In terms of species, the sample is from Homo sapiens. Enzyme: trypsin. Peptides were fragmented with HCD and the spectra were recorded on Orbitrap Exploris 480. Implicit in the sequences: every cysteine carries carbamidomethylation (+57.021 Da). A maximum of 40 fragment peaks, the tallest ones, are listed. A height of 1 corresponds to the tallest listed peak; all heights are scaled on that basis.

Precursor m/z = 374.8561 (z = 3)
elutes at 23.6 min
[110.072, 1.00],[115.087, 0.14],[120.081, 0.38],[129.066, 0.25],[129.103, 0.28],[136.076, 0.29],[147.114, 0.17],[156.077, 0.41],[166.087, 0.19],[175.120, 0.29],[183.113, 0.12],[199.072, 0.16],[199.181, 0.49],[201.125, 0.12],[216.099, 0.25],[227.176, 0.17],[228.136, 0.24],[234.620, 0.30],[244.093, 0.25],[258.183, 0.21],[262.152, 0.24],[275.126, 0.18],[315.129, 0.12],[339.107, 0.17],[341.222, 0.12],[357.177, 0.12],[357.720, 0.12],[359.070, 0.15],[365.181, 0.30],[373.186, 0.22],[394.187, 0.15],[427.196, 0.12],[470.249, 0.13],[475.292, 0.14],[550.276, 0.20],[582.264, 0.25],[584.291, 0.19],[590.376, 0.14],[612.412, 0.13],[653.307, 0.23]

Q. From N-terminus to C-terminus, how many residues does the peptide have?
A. Residues: 10.

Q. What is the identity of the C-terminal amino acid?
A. The residue is histidine (H).

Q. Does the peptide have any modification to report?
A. No.

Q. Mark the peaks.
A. immonium H = 110.07 | a2 = 199.18 | y1 = 156.08 | y5 = 582.26 | y6 = 653.31 | y2-H2O = 275.13 | b2 = 227.18 | y3 = 394.19 | b3 = 341.22 | int(NEA) = 315.13 | int(LNE) = 357.18 | int(STTH) = 427.20

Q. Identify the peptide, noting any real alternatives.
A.
- LLNEASTTHH, firm, 99%

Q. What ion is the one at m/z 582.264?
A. At m/z 582.264 the ion is y5, which denotes the last 5 residues (STTHH), charge 1+.

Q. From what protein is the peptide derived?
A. Acyl-coenzyme A synthetase ACSM2A, mitochondrial (ACSM2A, Q08AH3), residues 197 to 206; number of other genes with the same peptide: 1.

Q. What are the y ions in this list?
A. y1, y3, y5 and y6.